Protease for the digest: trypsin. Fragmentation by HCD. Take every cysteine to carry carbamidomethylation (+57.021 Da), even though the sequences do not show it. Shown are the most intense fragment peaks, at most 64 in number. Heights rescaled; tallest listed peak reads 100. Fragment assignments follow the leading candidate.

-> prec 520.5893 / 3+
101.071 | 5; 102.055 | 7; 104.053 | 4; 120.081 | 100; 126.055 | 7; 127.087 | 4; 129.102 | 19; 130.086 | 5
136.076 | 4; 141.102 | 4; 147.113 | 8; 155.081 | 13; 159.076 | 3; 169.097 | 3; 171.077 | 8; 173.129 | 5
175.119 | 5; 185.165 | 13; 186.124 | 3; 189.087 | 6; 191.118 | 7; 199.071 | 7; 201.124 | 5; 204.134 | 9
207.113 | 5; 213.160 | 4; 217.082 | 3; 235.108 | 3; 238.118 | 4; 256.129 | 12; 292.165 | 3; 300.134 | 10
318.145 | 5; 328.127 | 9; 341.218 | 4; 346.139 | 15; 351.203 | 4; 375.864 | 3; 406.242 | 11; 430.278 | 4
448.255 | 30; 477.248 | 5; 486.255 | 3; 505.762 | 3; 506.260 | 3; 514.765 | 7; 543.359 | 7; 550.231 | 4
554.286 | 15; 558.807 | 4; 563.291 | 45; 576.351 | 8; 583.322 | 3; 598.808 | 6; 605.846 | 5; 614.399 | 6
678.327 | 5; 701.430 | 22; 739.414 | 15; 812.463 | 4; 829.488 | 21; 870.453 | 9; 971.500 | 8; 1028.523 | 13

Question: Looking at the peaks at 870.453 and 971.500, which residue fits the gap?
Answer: The two peaks differ by 101.047; this matches threonine (T), residue mass 101.048.

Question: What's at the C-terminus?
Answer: That is lysine (K).

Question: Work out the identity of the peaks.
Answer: 120.08 immonium F, 563.29 y10++, 448.26 y4, 129.10 y1-H2O, 739.41 y6, 346.14 b3-H2O, 554.29 y10-H2O++, 1028.52 y9, 155.08 PG internal, 256.13 PGT internal, 870.45 y7, 204.13 y2, 147.11 y1, 971.50 y8, 576.35 y5, 102.06 a1, 514.77 y9++, 199.07 b2-H2O, 598.81 y11++, 189.09 a2, 477.25 y8-H2O++, 207.11 SF-CO internal, 130.09 y1-NH3, 678.33 PGTMYK internal, 238.12 PGT-H2O internal, 104.05 immonium M, 351.20 y3, 127.09 PG-CO internal, 550.23 PGTMY internal, 141.10 AP-CO internal, 136.08 immonium Y, 506.26 y9-H2O++ M+1, 292.17 YK internal, 217.08 b2, 159.08 GT internal, 169.10 AP internal, 486.26 y8++, 186.12 y2-H2O, 235.11 SF internal, 505.76 y9-H2O++

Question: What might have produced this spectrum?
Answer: ESFAPGTMYKPFGK
Reliability: 99%
Runners-up: -

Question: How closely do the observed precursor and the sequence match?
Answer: The mass error is -1.9 ppm, as the calculated m/z is 520.5903.